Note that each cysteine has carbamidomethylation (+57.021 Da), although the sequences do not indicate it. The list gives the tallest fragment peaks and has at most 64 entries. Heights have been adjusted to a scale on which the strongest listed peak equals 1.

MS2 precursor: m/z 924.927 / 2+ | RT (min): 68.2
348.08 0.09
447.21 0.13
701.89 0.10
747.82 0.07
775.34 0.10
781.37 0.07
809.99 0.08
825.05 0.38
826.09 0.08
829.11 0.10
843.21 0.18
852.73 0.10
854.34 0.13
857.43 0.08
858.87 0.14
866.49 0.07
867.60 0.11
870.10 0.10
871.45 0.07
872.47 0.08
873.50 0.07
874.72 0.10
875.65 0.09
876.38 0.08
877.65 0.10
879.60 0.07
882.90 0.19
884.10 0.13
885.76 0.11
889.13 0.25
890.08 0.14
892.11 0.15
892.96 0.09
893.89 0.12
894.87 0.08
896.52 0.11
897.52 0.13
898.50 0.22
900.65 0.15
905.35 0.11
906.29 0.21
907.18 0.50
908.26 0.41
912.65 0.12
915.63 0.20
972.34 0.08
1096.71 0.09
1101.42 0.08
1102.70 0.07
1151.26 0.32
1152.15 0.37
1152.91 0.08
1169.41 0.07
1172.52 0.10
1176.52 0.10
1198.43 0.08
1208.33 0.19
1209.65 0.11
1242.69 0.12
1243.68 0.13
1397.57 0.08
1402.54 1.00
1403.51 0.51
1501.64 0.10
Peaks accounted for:
1402.54 → y11
1403.51 → y11 M+1
825.05 → y13^2
447.21 → b4
701.89 → y11^2
1176.52 → y9
874.72 → y14^2
1501.64 → y12
348.08 → b3
1397.57 → b12
1101.42 → y8-H2O
857.43 → y6
972.34 → y7
Assignment: TVM[Oxidation]VPEGFDYELYNR
Estimated probability: 0.99
Molecular formula: C83H121N19O27S; Theoretical neutral mass: 1847.8400 Da; Matched intensity: 28%

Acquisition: Proteolysis: trypsin. Spectra were acquired by CID fragmentation. Fragment masses are of low resolution, good to about 0.5 m/z.